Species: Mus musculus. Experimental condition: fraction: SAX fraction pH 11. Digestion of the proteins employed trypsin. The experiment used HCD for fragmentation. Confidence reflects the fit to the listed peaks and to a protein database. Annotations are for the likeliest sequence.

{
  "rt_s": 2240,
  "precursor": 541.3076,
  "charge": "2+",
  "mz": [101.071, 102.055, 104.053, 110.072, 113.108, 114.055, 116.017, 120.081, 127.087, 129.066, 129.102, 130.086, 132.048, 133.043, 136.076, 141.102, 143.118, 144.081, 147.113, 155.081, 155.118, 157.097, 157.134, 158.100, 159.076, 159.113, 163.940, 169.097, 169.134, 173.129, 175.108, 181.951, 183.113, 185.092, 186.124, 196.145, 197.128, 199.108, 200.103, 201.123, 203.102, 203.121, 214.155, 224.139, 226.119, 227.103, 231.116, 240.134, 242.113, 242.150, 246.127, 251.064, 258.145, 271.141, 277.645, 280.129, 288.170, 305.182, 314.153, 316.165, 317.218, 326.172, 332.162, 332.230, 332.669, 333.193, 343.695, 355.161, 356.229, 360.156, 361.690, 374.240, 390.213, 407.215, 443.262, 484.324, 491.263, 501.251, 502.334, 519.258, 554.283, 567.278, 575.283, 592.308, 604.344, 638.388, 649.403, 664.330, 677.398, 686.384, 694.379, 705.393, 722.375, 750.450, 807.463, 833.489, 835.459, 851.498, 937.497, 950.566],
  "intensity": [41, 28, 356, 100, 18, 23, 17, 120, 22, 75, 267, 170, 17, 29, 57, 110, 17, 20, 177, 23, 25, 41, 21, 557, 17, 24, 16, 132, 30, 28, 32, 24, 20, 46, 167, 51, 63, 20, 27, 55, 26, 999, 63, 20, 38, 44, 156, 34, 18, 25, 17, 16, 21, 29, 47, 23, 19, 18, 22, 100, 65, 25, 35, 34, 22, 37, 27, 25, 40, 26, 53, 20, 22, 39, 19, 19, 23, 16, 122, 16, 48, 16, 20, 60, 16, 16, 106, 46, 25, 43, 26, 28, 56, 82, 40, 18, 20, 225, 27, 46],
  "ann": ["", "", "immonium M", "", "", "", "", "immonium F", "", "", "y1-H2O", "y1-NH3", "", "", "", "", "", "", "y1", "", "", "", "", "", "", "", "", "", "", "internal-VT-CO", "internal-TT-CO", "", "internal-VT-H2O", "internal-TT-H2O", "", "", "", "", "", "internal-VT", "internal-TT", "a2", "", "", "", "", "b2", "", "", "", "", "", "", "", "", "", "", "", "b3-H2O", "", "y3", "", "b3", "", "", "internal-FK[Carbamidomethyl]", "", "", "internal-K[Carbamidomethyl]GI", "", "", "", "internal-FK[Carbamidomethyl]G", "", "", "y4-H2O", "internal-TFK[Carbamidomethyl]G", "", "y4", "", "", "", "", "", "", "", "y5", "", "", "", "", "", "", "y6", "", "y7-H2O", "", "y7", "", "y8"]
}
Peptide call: MVTTFK[Carbamidomethyl]GIK [40%]; alternatively another sequence or form [60%]
Neutral mass: 1080.601 Da